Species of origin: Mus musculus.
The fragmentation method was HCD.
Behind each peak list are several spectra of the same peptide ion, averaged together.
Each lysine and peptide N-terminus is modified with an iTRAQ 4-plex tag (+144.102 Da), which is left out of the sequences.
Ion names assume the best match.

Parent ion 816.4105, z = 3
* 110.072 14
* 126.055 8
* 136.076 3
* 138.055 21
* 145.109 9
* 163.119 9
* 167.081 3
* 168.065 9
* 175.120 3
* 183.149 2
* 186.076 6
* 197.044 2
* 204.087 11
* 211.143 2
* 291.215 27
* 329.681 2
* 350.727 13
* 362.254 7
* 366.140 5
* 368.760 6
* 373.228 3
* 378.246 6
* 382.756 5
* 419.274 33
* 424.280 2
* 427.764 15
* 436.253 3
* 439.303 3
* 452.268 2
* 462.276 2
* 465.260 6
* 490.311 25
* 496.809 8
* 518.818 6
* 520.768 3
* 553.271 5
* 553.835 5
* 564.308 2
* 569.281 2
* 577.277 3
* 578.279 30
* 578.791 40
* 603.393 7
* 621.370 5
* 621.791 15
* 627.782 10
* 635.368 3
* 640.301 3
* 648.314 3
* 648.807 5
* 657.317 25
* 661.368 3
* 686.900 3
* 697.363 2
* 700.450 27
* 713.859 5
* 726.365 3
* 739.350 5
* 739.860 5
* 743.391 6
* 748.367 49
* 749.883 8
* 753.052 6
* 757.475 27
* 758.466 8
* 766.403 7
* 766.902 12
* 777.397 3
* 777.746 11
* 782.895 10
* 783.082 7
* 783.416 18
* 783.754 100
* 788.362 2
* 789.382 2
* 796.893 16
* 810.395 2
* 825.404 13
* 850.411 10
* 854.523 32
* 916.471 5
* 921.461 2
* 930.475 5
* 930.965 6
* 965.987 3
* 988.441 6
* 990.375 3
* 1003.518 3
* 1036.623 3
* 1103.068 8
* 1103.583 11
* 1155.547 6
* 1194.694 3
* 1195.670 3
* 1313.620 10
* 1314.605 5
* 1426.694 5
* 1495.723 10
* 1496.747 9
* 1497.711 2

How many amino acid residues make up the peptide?
Length: 21 residues.

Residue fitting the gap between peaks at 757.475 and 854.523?
Observed difference: 97.048. Matching residue: proline (P). Residue mass: 97.053.

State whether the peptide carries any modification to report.
Yes, modified as follows: phosphorylation on S13.

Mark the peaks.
{"291.22": "y1", "362.25": "y2", "419.27": "y3", "490.31": "y4", "603.39": "y5", "700.45": "y6", "350.73": "y6^2", "757.48": "y7", "854.52": "y8", "427.76": "y8^2", "930.97": "y17^2", "743.39": "b5", "520.77": "b8^2", "1155.55": "b9", "578.28": "b9^2", "621.79": "b10^2", "1313.62": "b11", "657.32": "b11^2", "1426.69": "b12", "713.86": "b12^2", "1003.52": "y9-H2O", "462.28": "y9-H3PO4^2", "1036.62": "y10-H3PO4", "518.82": "y10-H3PO4^2", "1194.69": "y12-H3PO4", "569.28": "b4-H2O", "726.37": "b5-NH3", "648.31": "b11-H2O^2", "648.81": "b11-NH3^2", "1495.72": "b13-H3PO4", "748.37": "b13-H3PO4^2", "788.36": "b13-H2O^2", "796.89": "b14-H3PO4^2", "825.40": "b15-H3PO4^2", "930.48": "b17-H3PO4^2", "965.99": "b18-H3PO4^2", "783.75": "precursor-H3PO4^3", "810.40": "precursor-H2O^3", "183.15": "int(PL-CO)", "211.14": "int(PL)", "436.25": "int(PGPLA)", "145.11": "intact tag", "578.79": "b9^2 13C", "758.47": "y7 13C", "1314.61": "b11 13C", "1496.75": "b13-H3PO4 13C"}

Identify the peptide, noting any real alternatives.
AENQRPAEDSALS(+79.97)PGPLAGAK
Confidence: near certain
Also possible: none found

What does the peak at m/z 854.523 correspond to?
The ion observed at m/z 854.523 is y8. It represents the last 8 residues (PGPLAGAK), charge 1+.